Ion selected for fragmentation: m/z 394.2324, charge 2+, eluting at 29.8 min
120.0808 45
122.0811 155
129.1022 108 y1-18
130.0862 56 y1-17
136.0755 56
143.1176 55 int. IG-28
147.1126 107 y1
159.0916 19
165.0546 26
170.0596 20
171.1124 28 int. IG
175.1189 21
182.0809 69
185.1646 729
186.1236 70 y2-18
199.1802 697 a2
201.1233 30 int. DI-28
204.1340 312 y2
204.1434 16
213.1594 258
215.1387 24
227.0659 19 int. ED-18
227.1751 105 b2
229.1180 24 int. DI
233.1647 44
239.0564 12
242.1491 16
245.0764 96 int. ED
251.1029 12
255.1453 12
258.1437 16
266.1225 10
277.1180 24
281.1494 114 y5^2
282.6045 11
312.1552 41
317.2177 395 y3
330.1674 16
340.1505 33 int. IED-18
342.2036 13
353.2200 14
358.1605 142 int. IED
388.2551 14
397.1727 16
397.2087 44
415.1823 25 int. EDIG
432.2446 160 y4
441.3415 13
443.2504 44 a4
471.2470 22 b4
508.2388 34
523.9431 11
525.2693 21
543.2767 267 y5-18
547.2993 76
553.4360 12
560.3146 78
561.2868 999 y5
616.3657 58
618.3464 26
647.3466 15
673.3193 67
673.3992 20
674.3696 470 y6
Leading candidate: LIEDIGK
P(correct): 99%
Modified residues: none; Elemental formula: C35H62N8O12; Precursor error: +1.9 ppm; Matched intensity: 67%; Taxon: Staphylococcus aureus; Observed mass: 786.450 Da; Residues whose order the peaks leave open: none

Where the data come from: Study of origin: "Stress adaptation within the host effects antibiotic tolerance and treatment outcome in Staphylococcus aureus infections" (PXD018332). Species: Staphylococcus aureus. Enzyme: trypsin. The data come from Q Exactive.